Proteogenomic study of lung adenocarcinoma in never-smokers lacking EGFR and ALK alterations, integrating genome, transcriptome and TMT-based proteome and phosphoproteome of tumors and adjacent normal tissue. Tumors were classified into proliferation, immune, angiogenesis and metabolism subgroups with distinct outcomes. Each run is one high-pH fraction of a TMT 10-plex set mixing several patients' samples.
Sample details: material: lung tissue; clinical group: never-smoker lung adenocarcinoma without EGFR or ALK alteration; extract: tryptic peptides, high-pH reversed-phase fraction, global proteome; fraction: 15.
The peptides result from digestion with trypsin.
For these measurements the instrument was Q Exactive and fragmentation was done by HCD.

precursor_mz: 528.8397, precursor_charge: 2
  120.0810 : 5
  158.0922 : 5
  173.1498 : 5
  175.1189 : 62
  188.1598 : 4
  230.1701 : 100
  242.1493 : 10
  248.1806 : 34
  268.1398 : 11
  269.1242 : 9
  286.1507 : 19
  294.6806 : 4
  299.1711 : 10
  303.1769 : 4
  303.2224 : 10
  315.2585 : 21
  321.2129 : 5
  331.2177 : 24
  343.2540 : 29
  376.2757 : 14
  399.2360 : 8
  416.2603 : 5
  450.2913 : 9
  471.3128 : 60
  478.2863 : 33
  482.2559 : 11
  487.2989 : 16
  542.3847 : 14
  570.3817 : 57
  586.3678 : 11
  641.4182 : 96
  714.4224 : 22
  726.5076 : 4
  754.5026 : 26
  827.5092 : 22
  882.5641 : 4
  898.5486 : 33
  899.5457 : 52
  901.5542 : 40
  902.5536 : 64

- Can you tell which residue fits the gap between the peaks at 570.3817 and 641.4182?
  The gap equals 71.0365 and corresponds to alanine (A), which has a residue mass of 71.0371.

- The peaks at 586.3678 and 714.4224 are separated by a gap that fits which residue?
  The distance between the peaks is 128.0546, which fits the residue mass of glutamine (Q), 128.0586.

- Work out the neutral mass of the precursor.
  Mass (neutral) 1055.665 Da, computed as (m/z − 1.00728) × 2.

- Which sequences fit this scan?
  [TMT6plex]-LQVALQR (0.99)

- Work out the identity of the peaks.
  y1: 175.12
y2: 303.18
y3: 416.26
y4: 487.30
y5: 586.37
y6: 714.42
b1: 343.25
b2: 471.31
b3: 570.38
b4: 641.42
b5: 754.50
b6: 882.56
y1-NH3: 158.09
y2-NH3: 286.15
y3-NH3: 399.24
a1: 315.26
a3: 542.38
a5: 726.51
LQ internal: 242.15
QVA internal: 299.17
intact tag: 230.17

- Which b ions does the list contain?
  b1, b2, b3, b4, b5 and b6.

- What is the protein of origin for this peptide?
  E3 ubiquitin-protein ligase TRIM22 (TRIM22, Q8IYM9), residues 144 to 150.

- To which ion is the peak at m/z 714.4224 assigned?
  m/z 714.4224 represents y6, namely the last 6 residues (QVALQR), charge 1+.